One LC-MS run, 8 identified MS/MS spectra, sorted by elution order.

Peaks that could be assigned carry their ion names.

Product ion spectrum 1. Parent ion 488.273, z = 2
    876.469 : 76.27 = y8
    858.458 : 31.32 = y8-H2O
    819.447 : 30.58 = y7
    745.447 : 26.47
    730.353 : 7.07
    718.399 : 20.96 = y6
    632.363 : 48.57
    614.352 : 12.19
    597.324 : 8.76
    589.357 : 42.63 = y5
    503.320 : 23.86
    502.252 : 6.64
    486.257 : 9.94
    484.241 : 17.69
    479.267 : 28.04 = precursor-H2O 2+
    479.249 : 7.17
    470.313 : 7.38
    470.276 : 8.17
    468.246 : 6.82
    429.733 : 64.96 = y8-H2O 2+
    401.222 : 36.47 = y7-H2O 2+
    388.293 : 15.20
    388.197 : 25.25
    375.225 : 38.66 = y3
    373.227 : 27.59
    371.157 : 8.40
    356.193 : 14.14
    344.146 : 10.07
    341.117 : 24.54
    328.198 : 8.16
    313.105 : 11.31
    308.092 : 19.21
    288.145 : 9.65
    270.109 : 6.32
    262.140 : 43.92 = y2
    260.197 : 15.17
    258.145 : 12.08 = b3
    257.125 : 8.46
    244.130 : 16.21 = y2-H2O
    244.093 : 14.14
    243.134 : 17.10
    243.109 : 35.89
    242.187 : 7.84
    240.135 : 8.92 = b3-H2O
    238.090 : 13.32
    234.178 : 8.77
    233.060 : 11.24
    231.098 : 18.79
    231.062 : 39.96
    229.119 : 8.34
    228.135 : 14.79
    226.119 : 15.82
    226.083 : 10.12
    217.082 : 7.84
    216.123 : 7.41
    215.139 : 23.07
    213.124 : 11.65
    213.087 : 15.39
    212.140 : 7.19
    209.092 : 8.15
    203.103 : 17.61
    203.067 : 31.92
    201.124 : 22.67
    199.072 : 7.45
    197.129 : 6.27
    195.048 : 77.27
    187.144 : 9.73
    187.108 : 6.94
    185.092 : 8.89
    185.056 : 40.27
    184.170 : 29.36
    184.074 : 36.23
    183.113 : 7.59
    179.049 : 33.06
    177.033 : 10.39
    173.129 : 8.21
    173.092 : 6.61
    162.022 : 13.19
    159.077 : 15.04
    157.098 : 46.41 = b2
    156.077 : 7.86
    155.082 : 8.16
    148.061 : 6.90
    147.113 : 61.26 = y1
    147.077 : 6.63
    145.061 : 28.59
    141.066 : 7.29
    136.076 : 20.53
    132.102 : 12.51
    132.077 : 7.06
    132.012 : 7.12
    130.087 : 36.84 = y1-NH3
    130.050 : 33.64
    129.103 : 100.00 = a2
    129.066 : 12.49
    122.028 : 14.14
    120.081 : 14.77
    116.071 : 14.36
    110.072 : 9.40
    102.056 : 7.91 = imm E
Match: VGTETIIDK
Probability correct: 90%
Matched intensity: 35%
Backbone bonds with an ion: 7 of 8
Neutral mass: 974.531 Da

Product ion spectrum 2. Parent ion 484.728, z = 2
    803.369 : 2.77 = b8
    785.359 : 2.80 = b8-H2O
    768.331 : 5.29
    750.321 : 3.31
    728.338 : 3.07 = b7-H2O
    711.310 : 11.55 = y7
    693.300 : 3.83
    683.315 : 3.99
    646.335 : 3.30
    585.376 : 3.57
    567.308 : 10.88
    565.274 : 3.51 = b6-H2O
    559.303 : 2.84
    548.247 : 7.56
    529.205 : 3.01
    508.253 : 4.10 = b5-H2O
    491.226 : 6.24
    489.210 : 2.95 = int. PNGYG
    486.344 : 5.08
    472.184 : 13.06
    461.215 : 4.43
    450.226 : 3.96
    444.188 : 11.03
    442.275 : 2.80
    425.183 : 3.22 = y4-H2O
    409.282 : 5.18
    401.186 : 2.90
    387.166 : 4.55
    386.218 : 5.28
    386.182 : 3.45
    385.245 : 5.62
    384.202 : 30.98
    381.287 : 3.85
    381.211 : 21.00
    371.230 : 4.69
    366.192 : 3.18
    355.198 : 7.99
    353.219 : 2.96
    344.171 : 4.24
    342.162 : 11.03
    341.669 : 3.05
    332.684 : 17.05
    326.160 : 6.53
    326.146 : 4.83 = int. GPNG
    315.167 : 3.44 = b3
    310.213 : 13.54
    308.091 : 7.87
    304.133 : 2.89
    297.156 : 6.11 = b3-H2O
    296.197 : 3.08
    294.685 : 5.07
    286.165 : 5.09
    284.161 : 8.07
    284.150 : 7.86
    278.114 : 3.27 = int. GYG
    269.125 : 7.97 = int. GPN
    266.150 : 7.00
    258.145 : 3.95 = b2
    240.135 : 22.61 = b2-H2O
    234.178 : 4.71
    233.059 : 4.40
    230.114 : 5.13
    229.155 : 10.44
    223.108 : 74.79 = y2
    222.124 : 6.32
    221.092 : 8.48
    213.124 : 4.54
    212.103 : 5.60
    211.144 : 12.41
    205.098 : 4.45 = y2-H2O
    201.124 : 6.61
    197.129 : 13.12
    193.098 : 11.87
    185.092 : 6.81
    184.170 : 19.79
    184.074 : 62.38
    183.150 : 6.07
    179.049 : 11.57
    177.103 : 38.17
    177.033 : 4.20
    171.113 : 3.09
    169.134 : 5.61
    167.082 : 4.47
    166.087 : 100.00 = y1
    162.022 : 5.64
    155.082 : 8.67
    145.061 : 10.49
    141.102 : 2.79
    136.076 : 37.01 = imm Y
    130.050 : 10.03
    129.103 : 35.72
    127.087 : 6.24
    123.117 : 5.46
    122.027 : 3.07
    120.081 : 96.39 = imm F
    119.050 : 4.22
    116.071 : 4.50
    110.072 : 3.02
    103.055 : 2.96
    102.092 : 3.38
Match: EKGPNGYGF
Probability correct: 90%
Matched intensity: 38%
Backbone bonds with an ion: 4 of 8
Neutral mass: 967.441 Da

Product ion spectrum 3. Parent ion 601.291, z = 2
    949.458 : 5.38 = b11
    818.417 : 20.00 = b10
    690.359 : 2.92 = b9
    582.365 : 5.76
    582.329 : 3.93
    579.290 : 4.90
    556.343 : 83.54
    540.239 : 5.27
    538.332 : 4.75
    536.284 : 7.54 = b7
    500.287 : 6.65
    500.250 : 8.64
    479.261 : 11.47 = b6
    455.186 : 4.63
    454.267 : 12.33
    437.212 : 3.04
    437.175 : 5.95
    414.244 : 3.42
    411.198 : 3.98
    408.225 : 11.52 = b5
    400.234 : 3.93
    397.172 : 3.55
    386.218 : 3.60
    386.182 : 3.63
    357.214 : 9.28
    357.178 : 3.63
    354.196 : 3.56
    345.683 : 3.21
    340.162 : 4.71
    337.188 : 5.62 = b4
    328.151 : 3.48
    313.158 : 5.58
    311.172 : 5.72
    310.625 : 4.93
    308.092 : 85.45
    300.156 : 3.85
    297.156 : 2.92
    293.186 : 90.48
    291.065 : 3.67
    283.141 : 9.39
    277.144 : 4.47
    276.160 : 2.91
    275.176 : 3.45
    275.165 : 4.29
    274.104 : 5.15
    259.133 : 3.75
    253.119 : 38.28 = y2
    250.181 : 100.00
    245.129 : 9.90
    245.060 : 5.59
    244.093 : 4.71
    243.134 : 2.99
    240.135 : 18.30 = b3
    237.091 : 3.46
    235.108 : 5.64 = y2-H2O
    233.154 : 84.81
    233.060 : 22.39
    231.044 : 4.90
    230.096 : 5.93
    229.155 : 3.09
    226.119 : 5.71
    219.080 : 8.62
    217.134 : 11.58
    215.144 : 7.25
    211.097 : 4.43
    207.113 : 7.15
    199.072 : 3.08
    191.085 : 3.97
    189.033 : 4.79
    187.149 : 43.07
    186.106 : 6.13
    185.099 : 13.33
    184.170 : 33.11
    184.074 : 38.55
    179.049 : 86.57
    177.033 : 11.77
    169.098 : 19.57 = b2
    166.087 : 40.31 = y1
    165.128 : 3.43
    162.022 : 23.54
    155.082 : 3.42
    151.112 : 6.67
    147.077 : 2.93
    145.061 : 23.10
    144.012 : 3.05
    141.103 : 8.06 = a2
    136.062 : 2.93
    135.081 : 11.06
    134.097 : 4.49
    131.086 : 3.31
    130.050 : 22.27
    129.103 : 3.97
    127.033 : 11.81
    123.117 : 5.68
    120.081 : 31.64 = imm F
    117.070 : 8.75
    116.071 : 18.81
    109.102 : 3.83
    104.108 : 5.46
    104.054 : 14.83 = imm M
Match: APAPAAGPGQMSF
Probability correct: 99%
Matched intensity: 17%
Backbone bonds with an ion: 10 of 12
Protein: ATP synthase F(1) complex subunit delta, mitochondrial (Atp5f1d, Q9D3D9)
Protein positions: 28-40
Neutral mass: 1200.567 Da

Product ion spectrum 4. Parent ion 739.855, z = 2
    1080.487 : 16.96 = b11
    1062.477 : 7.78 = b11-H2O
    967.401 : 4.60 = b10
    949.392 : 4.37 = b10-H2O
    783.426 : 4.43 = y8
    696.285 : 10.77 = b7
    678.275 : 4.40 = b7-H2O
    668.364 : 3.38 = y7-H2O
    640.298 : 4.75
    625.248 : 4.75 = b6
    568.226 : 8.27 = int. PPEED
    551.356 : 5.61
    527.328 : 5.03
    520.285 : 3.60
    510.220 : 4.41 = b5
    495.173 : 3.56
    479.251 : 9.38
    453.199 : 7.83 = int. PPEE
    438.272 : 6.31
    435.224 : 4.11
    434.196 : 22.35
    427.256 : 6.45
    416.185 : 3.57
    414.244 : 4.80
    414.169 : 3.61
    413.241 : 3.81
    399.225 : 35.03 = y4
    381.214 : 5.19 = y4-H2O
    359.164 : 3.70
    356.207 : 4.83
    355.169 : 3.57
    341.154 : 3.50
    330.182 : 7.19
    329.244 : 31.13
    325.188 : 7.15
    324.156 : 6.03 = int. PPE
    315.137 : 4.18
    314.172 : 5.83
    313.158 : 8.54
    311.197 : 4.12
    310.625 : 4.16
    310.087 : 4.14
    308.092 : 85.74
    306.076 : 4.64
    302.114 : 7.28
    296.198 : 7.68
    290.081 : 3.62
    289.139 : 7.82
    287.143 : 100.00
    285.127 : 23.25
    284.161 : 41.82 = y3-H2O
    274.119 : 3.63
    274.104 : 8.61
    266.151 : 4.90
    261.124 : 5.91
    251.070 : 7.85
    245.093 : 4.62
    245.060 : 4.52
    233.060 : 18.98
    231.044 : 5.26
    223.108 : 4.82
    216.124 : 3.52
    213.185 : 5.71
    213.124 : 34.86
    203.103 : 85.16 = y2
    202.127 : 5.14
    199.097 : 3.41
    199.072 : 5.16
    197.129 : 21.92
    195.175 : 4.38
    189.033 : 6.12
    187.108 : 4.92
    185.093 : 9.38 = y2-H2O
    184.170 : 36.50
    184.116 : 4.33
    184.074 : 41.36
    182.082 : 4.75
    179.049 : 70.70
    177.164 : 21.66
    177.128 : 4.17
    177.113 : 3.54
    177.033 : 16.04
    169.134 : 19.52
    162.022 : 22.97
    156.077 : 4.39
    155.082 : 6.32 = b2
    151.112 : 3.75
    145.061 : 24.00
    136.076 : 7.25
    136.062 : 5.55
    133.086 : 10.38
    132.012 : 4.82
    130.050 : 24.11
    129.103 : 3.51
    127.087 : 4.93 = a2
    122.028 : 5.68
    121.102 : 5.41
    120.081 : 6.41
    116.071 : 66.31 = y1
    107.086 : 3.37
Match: GPPEEDAPSSLPVSP
Probability correct: 99%
Matched intensity: 27%
Backbone bonds with an ion: 8 of 14
Protein: Small ribosomal subunit protein mS40 (Mrps18b, Q99N84)
Protein positions: 34-48
Neutral mass: 1477.695 Da

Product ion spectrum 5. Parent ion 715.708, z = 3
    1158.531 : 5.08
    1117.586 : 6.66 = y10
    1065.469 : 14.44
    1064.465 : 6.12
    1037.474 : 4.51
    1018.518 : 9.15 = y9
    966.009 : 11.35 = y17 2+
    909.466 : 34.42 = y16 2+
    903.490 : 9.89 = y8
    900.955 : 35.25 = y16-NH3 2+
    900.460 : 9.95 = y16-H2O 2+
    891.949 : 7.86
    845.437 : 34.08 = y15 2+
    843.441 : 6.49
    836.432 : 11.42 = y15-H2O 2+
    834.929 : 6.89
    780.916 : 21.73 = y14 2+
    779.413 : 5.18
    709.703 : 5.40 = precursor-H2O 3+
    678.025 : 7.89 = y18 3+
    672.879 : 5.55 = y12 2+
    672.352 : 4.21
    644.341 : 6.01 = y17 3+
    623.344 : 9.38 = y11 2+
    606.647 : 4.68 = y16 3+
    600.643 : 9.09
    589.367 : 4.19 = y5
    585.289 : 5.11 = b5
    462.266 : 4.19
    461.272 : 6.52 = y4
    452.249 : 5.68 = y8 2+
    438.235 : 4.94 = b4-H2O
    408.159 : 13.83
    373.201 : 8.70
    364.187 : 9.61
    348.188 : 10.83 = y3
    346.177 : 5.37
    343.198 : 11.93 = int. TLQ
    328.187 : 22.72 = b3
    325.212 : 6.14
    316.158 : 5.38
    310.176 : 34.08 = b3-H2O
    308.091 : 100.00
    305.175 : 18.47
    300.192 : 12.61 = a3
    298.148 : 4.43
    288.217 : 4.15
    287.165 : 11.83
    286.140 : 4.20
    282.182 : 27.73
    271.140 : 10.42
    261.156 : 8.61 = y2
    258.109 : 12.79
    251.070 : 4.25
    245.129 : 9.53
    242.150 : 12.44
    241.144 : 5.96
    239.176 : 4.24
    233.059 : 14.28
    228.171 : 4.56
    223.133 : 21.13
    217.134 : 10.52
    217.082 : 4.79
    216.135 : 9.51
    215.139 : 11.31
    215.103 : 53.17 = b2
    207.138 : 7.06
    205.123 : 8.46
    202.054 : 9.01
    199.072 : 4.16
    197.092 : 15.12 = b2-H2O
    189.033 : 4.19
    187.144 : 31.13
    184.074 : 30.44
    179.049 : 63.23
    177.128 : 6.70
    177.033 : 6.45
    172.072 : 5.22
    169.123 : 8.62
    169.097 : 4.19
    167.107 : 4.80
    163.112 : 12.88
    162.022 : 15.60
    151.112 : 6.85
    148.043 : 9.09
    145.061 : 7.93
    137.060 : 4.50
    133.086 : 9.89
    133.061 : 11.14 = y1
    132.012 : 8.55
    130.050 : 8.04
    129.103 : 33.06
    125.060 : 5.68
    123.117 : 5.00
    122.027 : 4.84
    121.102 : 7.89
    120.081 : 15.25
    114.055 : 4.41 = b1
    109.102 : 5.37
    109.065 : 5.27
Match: (+42.01)-ATLQESEVKVDGEQKLSKN
Probability correct: 99%
Matched intensity: 35%
Backbone bonds with an ion: 15 of 18
Protein: Lysine--tRNA ligase (Kars1, Q99MN1)
Protein positions: 2-20
Neutral mass: 2144.102 Da

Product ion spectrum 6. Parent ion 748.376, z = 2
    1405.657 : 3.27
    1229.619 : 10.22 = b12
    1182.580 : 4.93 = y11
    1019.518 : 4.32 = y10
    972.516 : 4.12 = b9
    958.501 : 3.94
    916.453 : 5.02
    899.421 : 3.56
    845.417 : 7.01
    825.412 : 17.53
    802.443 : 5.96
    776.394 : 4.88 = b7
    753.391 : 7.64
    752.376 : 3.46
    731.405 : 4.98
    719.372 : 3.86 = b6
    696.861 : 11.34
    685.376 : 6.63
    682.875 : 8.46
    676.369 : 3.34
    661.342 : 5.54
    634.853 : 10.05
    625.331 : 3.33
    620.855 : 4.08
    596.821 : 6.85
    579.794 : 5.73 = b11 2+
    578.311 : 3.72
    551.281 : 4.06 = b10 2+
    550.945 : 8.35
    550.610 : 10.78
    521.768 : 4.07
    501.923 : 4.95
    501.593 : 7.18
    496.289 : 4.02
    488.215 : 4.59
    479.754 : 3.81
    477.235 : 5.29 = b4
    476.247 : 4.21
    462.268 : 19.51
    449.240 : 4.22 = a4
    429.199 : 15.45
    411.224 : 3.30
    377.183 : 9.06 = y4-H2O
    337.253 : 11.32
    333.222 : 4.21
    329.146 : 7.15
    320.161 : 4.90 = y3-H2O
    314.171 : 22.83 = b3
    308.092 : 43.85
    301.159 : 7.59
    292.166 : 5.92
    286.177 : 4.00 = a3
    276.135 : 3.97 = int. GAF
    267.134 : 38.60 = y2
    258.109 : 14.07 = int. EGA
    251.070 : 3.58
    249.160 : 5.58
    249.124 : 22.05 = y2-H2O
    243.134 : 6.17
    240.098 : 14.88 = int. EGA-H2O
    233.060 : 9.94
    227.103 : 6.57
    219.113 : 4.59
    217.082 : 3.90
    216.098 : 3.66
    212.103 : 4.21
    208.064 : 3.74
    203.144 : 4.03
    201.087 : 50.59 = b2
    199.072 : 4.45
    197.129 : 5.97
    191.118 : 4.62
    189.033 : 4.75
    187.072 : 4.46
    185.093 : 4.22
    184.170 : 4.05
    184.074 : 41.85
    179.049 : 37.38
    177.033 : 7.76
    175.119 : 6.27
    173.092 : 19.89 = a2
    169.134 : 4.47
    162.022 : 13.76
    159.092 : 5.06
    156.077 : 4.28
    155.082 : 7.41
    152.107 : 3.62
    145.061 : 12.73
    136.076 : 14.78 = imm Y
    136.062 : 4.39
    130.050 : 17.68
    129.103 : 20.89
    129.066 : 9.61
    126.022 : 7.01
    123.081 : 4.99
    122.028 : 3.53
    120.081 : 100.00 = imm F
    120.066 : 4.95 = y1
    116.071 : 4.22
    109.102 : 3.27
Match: AEIYKNGPVEGAFT
Probability correct: 99%
Matched intensity: 38%
Backbone bonds with an ion: 10 of 13
Protein: Cathepsin B (Ctsb, P10605)
Protein positions: 241-254
Neutral mass: 1494.737 Da

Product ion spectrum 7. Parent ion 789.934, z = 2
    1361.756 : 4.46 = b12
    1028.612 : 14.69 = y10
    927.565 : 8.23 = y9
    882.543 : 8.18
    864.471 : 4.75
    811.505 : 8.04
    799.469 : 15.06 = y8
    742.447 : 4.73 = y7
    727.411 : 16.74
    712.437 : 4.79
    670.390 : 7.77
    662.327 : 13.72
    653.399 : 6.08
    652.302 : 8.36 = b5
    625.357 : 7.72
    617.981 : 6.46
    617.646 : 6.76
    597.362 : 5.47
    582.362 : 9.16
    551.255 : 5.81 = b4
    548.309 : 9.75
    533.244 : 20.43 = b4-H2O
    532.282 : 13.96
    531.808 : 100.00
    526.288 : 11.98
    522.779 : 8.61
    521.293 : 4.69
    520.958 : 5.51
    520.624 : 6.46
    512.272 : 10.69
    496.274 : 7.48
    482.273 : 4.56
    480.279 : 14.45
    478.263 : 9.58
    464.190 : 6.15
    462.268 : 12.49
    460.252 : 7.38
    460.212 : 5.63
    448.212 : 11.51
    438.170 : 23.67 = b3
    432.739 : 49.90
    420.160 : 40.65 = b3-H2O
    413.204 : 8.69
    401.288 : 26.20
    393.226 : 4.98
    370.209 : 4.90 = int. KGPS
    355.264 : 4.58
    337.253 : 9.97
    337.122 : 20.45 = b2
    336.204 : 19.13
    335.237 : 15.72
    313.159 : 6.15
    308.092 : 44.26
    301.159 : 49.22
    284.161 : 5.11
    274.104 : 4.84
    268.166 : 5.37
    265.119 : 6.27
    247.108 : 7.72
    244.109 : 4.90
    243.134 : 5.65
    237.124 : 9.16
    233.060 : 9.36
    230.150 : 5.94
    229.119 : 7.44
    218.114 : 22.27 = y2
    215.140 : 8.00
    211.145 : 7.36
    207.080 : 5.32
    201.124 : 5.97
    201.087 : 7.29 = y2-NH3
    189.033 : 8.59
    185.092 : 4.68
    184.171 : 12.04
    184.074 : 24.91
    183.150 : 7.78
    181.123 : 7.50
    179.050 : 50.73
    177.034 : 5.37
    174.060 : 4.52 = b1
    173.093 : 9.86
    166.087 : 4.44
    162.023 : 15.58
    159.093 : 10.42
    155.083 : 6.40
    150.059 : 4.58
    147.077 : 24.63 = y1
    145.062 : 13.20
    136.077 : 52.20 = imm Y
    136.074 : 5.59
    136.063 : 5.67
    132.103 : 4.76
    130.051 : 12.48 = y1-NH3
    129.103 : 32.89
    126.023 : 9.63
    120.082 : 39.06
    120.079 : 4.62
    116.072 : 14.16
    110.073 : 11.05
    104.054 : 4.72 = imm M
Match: (+42.01)-MYTITKGPSKLVAQ
Probability correct: 99%
Matched intensity: 23%
Backbone bonds with an ion: 9 of 13
Protein: MAPK regulated corepressor interacting protein 2 (Mcrip2, Q9CQB2)
Protein positions: 1-14
Neutral mass: 1577.853 Da

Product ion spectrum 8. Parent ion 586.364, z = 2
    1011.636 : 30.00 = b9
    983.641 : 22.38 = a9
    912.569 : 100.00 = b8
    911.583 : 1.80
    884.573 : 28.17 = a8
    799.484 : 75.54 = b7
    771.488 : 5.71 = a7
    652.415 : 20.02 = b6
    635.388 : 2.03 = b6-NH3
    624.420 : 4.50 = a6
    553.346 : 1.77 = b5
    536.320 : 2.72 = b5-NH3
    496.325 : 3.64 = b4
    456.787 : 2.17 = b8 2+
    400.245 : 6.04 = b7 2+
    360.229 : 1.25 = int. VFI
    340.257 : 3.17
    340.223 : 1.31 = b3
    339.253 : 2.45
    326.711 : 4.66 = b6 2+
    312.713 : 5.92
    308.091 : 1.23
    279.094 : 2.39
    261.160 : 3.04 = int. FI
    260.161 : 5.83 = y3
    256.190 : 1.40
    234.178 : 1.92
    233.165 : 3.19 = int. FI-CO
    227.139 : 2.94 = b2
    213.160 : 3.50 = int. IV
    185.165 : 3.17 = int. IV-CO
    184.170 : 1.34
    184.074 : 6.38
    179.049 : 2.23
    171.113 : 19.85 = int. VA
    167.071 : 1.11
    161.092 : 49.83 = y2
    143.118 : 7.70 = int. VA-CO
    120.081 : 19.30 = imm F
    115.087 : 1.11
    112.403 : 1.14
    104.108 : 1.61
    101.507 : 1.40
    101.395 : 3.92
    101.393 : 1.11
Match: (+42.01)-ALLRGVFIVAA
Probability correct: 99%
Matched intensity: 91%
Backbone bonds with an ion: 8 of 10
Protein: 3-ketoacyl-CoA thiolase, mitochondrial (Acaa2, Q8BWT1)
Protein positions: 2-12
Neutral mass: 1170.713 Da

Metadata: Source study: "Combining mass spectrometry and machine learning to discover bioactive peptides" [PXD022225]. Sampled organism(s): Mus musculus. Proteolytic digestion was not part of the sample preparation. These are HCD spectra.